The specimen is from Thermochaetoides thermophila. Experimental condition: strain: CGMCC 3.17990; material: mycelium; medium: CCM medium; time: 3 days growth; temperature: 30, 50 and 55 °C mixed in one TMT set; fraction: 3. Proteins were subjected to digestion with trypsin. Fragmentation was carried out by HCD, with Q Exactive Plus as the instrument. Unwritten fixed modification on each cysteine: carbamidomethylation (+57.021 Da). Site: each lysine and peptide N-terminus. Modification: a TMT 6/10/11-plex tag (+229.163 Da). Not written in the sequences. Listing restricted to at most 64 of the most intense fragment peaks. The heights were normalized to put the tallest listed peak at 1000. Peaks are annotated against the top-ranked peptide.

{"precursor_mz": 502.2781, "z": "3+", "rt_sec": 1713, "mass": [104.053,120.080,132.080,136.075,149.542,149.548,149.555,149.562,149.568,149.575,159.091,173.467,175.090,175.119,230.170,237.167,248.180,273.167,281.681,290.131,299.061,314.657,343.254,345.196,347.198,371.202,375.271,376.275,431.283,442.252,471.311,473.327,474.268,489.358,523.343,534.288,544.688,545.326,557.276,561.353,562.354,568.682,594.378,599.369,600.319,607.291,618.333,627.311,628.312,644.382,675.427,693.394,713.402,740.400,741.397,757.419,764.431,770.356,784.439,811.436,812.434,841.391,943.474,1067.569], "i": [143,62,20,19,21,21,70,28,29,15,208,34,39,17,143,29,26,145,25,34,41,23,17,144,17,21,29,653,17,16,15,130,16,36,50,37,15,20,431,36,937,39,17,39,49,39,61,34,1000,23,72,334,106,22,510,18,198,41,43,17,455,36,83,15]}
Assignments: 376.275 y1; 562.354 y2; 281.681 y2²⁺; 693.394 y3; 347.198 y3²⁺; 764.431 y4; 345.196 b1; 442.252 b2; 557.276 b3; 628.312 b4; 741.397 b5; 812.434 b6; 943.474 b7; 545.326 y2-NH3; 273.167 y2-NH3²⁺; 600.319 a4; 713.402 a5; 784.439 a6; 104.053 M immonium; 159.091 W immonium; 230.170 cleaved tag
Top candidate: DPDALAMWK (99%)
Formula: C63[13C]8H111N13[15N]2O18S
Calculated mass: 1503.8161 Da
Precursor error: -2.4 ppm
Cleavages seen: 8 of 8
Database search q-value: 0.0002
Source protein: arginine--tRNA ligase (CTHT_0039930, G0S8Q1)
Position in protein: 286-294
Measured neutral mass: 1503.812 Da
Stretches of unproven order: none